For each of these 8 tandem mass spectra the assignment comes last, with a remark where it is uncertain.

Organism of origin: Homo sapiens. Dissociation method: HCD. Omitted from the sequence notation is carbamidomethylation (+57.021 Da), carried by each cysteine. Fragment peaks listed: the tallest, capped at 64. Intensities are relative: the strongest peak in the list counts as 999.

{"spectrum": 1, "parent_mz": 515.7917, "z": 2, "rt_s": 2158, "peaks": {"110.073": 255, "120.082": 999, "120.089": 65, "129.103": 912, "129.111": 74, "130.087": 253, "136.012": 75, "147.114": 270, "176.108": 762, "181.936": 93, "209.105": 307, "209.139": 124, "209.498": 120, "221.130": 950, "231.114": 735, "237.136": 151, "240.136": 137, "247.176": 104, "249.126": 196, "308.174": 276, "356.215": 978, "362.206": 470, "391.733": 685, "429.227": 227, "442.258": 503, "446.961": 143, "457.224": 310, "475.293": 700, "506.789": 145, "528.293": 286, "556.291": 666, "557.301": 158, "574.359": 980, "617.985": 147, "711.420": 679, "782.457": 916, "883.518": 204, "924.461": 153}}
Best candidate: FTAHVLSQK, confident, 99%
Modified residues: none
Share of listed intensity explained: 86%
Precursor neutral mass: 1029.569 Da
Stretches of unproven order: S7-Q8
Fragment assignments: 110.07 H immonium | 120.08 F immonium | 129.10 y1-H2O | 130.09 y1-NH3 | 147.11 y1 | 209.11 internal AH | 221.13 a2 | 231.11 b2-H2O | 237.14 internal HV | 249.13 b2 | 308.17 internal AHV | 356.22 y6 2+ | 362.21 y3 | 391.73 y7 2+ | 429.23 a4 | 442.26 y8 2+ | 457.22 b4 | 475.29 y4 | 506.79 precursor-H2O 2+ | 528.29 a5 | 556.29 b5 | 574.36 y5 | 711.42 y6 | 782.46 y7 | 883.52 y8

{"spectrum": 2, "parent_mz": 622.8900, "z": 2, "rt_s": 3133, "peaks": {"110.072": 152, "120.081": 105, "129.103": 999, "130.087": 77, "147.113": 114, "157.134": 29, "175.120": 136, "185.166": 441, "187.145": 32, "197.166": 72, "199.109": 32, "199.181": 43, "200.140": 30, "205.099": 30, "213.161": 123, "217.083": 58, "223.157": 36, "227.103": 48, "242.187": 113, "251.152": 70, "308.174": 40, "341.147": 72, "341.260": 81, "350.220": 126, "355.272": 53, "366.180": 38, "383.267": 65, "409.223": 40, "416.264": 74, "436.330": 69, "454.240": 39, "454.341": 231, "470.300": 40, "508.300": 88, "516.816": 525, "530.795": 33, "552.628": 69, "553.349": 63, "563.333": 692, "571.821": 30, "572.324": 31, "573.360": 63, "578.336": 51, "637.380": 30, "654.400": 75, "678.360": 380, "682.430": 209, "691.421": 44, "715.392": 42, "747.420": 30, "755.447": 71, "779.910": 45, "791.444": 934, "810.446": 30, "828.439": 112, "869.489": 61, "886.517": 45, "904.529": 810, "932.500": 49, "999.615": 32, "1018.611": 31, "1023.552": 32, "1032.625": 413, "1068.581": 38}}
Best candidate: LVKIIDFGLAR, fairly confident, 90%
Modified residues: none
Share of listed intensity explained: 61%
Precursor neutral mass: 1243.765 Da
Stretches of unproven order: L1-V2, G8-A10
Fragment assignments: 120.08 F immonium | 175.12 y1 | 185.17 a2 | 205.10 internal FG | 213.16 b2 | 242.19 internal KI | 341.26 b3 | 355.27 internal KII | 416.26 y4 | 436.33 b4-H2O | 454.34 b4 | 470.30 internal KIID | 508.30 y9-NH3 2+ | 516.82 y9 2+ | 563.33 y5 | 678.36 y6 | 791.44 y7 | 886.52 y8-H2O | 904.53 y8 | 1032.63 y9

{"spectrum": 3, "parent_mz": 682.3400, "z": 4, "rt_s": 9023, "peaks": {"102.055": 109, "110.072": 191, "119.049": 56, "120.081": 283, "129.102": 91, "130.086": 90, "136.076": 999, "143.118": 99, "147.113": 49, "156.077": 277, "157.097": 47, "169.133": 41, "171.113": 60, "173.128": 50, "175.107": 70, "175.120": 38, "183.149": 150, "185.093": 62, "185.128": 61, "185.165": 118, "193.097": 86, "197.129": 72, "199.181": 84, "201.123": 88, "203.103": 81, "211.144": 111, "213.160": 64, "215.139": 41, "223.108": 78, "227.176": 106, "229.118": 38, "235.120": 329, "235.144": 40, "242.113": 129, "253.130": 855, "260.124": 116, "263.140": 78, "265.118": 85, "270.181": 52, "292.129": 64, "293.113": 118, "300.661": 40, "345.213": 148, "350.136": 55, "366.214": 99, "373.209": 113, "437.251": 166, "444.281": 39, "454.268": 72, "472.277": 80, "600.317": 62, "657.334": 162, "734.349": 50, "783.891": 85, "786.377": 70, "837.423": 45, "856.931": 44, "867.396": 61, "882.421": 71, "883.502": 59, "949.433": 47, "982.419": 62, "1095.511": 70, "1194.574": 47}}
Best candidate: TTGIVLDSGDGVTHNVPIYEGYALPH at M+1, leaning, 75%; else TTGIVLDSGDGVTHN(+0.98)VPIYEGYALPH, doubtful, 15%
Deamidation and a 13C precursor both add about 1 Da.
Precursor neutral mass: 2725.331 Da (M+1 peak)
Fragment assignments (best match): 102.06 E immonium | 110.07 H immonium | 129.10 internal GV-CO | 136.08 Y immonium | 143.12 internal GI-CO | 156.08 y1 | 157.10 internal GV | 169.13 internal VP-CO | 171.11 internal GI | 173.13 internal VT-CO | 175.11 a2 | 183.15 internal PI-CO | 185.09 b2-H2O | 185.13 internal AL | 185.17 internal IV-CO | 197.13 internal VP | 201.12 internal VT | 203.10 b2 | 211.14 internal PI | 213.16 internal IV | 229.12 internal LD | 235.12 y2-H2O | 242.11 b3-H2O | 253.13 y2 | 260.12 b3 | 265.12 internal YE-CO | 270.18 internal GIV | 292.13 internal GYA | 293.11 internal YE | 300.66 y5 2+ | 345.21 a4 | 350.14 internal YEG | 366.21 y3 | 373.21 b4 | 437.25 y4 | 444.28 a5 | 454.27 b5-H2O | 472.28 b5 | 600.32 y5 | 657.33 y6 | 783.89 b16 2+ | 786.38 y7 | 949.43 y8

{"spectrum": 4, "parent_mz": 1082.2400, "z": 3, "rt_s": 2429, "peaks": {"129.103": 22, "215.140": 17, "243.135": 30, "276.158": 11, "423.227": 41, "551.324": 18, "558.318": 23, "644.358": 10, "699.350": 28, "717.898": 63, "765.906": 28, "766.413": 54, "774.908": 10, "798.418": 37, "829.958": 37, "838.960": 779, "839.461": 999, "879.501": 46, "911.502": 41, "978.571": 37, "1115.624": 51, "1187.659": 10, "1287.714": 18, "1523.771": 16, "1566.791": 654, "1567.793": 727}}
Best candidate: (+42.01)-LPDTTFPVDRVERLEFTAHVLSQKFEK, fairly confident, 90%
Modified residues: acetylation on the N-terminus
Share of listed intensity explained: 58%
Precursor neutral mass: 3243.698 Da
Stretches of unproven order: L1-R13, L14-E15, T17-A18, S22-Q23, E26-K27
Fragment assignments: 129.10 y1-H2O | 276.16 y2 | 423.23 y3 | 551.32 y4 | 558.32 y9 2+ | 644.36 y11 2+ | 717.90 y12 2+ | 766.41 y6 | 829.96 y14-H2O 2+ | 838.96 y14 2+ | 839.46 y14 2+ 13C | 879.50 y7 | 978.57 y8 | 1115.62 y9 | 1287.71 y11

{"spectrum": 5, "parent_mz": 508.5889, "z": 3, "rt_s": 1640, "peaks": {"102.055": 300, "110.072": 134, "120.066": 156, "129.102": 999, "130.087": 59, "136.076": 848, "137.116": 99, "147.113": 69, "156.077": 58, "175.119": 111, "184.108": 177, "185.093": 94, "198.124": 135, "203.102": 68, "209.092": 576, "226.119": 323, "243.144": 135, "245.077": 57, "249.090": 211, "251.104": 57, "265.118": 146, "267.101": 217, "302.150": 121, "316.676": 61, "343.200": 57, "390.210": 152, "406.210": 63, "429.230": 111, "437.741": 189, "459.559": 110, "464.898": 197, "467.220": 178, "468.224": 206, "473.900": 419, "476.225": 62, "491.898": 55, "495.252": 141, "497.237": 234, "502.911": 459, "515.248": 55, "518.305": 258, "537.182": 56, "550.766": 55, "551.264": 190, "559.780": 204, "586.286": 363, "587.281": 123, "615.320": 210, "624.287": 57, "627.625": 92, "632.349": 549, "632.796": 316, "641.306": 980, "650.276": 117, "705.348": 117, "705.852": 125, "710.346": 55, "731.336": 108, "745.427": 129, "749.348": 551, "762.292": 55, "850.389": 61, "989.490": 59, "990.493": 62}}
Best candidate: NKYEDEINKRTN, confident, 99%
Modified residues: none
Share of listed intensity explained: 49%
Precursor neutral mass: 1522.745 Da
Stretches of unproven order: R10-N12
Fragment assignments: 102.06 E immonium | 136.08 Y immonium | 226.12 b2-NH3 | 243.14 b2 | 245.08 internal ED | 316.68 y5 2+ | 390.21 y3 | 406.21 b3 | 429.23 y7-NH3 2+ | 437.74 y7 2+ | 495.25 y8 2+ | 502.91 precursor-NH3 3+ | 518.31 y4 | 537.18 internal YEDE | 550.77 y9-H2O 2+ | 551.26 y9-NH3 2+ | 559.78 y9 2+ | 615.32 y5-NH3 | 632.35 y5 | 632.80 y10-NH3 2+ | 641.31 y10 2+ | 650.28 b5 | 705.35 y11 2+ | 705.85 y11 2+ 13C | 745.43 y6 | 762.29 b6-NH3 | 989.49 y8 | 990.49 y8 13C

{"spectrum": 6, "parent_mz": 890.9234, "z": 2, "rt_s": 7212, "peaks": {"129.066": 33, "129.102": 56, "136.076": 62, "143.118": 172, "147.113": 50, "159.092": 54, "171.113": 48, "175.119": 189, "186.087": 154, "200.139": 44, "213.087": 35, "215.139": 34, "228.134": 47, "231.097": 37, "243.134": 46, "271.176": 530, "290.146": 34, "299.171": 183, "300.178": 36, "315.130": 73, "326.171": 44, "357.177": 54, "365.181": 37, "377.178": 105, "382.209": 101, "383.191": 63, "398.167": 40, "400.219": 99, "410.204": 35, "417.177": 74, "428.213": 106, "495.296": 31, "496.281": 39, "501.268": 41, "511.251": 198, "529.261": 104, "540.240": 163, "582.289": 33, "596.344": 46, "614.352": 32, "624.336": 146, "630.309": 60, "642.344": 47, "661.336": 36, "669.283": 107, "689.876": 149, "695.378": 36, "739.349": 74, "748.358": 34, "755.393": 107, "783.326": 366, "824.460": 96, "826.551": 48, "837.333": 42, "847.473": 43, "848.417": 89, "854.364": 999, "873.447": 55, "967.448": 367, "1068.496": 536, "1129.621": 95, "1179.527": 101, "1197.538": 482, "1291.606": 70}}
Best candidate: (+42.01)-ARSGGIETIANEYSDR, fairly confident, 90%
Modified residues: acetylation on the N-terminus
Share of listed intensity explained: 61%
Precursor neutral mass: 1779.832 Da
Stretches of unproven order: A1-I6
Fragment assignments: 136.08 Y immonium | 143.12 internal GI-CO | 171.11 internal GI | 175.12 y1 | 186.09 internal AN | 213.09 internal ET-H2O | 215.14 internal TI | 228.13 internal GGI | 231.10 internal ET | 243.13 internal IE | 290.15 y2 | 299.17 internal IAN | 315.13 internal ANE | 357.18 internal GGIE | 377.18 y3 | 400.22 internal TIAN | 428.21 internal IANE | 540.24 y4 | 669.28 y5 | 783.33 y6 | 837.33 y7-NH3 | 854.36 y7 | 967.45 y8 | 1068.50 y9 | 1179.53 y10-H2O | 1197.54 y10

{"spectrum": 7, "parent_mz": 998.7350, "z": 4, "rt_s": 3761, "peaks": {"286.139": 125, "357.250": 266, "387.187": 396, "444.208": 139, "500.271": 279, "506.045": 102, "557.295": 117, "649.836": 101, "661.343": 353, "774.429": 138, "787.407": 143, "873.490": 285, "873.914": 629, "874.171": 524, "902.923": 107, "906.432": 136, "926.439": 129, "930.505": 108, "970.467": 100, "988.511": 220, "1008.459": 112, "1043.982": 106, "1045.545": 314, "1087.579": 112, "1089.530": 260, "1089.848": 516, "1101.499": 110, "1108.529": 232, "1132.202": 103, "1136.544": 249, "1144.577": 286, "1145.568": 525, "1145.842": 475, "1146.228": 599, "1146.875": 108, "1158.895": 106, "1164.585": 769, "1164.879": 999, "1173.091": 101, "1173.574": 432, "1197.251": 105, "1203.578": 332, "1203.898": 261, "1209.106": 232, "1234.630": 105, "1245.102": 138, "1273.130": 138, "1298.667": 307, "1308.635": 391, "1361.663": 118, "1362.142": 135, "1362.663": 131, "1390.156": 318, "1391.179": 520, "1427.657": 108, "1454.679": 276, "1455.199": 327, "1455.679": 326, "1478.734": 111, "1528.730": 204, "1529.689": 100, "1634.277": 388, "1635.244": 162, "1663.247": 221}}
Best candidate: ITGLDPAGPNFEYAEAPSRLSPDDADFVDVLHTFTRG at M+1, leaning, 75%; else ITGLDPAGPN(+0.98)FEYAEAPSRLSPDDADFVDVLHTFTRG, doubtful, 10%
Deamidation and a 13C precursor both add about 1 Da.
Precursor neutral mass: 3990.911 Da (M+1 peak)
Fragment assignments (best match): 286.14 internal GLD | 387.19 internal TGLD | 500.27 b5 | 902.92 y16 2+ | 930.51 y8 | 1045.55 y9 | 1089.53 y29 3+ | 1108.53 y30 3+ | 1132.20 y31 3+ | 1164.59 y21-NH3 2+ | 1173.09 y21 2+ | 1273.13 y23 2+ | 1308.64 y24 2+ | 1390.16 y25 2+ | 1454.68 y26 2+

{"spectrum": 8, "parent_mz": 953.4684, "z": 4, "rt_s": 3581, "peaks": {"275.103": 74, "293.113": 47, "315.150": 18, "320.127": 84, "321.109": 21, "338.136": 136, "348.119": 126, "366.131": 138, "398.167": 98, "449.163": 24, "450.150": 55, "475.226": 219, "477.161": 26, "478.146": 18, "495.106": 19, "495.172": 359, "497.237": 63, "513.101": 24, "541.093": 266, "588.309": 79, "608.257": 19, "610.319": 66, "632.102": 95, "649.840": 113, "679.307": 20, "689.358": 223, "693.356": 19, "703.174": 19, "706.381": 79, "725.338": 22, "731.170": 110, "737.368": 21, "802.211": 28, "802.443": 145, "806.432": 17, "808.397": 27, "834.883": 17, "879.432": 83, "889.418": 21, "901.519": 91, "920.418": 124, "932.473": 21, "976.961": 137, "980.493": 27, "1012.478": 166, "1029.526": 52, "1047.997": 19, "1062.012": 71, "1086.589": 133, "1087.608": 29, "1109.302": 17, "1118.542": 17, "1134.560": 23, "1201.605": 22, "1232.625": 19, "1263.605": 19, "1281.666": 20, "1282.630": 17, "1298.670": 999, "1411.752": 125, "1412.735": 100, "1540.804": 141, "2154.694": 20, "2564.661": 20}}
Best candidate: LDFEQEM(+15.99)VRAAASSSPERSYELPDGQVITIGNER, fairly confident, 90%
Modified residues: oxidation on M7
Share of listed intensity explained: 50%
Precursor neutral mass: 3809.844 Da
Stretches of unproven order: L1-Y20, P23-D24, G25-Q26, G31-R34
Fragment assignments: 275.10 internal YE-H2O | 293.11 internal YE | 398.17 internal PDGQ | 475.23 y4 | 497.24 internal PDGQV | 588.31 y5 | 610.32 internal PDGQVI | 649.84 y12 2+ | 689.36 y6 | 706.38 y13 2+ | 802.44 y7 | 901.52 y8 | 1029.53 y18-H2O 2+ | 1086.59 y10 | 1298.67 y12 | 1411.75 y13 | 1540.80 y14